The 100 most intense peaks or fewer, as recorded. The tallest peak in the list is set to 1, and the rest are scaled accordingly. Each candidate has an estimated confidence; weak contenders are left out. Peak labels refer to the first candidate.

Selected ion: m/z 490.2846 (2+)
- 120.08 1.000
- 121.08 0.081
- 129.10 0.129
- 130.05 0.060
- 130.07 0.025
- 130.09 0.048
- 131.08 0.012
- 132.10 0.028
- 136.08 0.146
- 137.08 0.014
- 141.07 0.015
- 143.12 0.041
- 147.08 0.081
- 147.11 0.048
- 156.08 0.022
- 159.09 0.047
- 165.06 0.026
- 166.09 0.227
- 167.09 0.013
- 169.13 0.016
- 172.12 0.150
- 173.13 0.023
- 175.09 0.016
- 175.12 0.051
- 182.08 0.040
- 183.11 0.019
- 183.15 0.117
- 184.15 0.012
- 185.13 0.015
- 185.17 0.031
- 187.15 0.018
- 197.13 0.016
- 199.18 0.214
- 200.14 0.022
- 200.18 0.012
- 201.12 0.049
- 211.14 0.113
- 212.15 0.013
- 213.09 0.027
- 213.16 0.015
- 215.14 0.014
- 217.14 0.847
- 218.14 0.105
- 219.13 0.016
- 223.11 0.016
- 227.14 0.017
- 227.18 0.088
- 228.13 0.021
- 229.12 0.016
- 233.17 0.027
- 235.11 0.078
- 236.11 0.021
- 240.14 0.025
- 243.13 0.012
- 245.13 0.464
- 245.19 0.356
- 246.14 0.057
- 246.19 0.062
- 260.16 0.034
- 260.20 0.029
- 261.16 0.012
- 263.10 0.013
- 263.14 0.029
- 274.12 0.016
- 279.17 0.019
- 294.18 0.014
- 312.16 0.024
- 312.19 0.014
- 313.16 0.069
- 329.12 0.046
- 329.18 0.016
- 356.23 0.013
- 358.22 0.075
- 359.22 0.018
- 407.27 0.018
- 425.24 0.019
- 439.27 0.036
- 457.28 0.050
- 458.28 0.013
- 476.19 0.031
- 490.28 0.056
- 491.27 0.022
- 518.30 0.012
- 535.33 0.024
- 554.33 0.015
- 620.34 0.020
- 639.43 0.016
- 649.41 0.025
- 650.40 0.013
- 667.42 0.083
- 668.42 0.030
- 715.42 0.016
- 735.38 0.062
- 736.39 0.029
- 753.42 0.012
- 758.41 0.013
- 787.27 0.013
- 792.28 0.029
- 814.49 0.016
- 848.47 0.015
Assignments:
- 166.09: y1
- 313.16: y2
- 356.23: b3
- 457.28: b4
- 554.33: b5
- 667.42: b6
- 814.49: b7
- 240.14: b2-NH3
- 439.27: b4-H2O
- 649.41: b6-H2O
- 650.40: b6-NH3
- 490.28: precursor 2+
- 294.18: internal TPL-H2O
- 312.19: internal TPL
- 329.18: internal QVT
- 358.22: internal PLF
- 120.08: imm. F
- 121.08: imm. F isotope
- 167.09: y1 isotope
- 359.22: internal PLF isotope
- 458.28: b4 isotope
- 668.42: b6 isotope
Rank 1: KQVTPLFF - favoured

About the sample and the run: Taxon: Mus musculus. Conditions of this sample: material: kidney mitochondrial membranes; genotype: Ndufs4 knockout (-/-); health: Leigh syndrome model; time: age 4-5 weeks. Digest: trypsin. How were the spectra acquired? On Q Exactive HF, using HCD.